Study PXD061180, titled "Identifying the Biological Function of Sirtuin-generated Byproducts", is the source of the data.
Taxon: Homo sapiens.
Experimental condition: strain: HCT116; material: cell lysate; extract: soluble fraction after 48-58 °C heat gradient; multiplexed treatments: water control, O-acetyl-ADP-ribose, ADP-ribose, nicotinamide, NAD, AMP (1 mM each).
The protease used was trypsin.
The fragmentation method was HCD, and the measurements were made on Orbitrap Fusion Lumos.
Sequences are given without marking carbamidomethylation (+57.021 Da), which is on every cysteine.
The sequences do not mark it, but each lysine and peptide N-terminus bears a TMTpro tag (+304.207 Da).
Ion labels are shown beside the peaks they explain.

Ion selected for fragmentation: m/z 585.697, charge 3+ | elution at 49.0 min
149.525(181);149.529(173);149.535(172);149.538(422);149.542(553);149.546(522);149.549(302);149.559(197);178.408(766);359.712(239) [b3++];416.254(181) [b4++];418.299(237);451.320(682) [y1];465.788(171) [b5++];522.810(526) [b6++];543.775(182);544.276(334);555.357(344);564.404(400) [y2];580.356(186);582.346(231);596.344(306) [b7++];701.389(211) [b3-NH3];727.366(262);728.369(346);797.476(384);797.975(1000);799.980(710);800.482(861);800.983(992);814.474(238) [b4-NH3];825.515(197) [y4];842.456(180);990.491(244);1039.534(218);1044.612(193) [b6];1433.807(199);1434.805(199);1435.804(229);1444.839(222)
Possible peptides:
* RQELVNFLK, probability 99%
Calculated monoisotopic mass: 1754.0700 Da
Share of listed intensity explained: 24%
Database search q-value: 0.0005
Taxon: Homo sapiens
Measured neutral mass: 1754.069 Da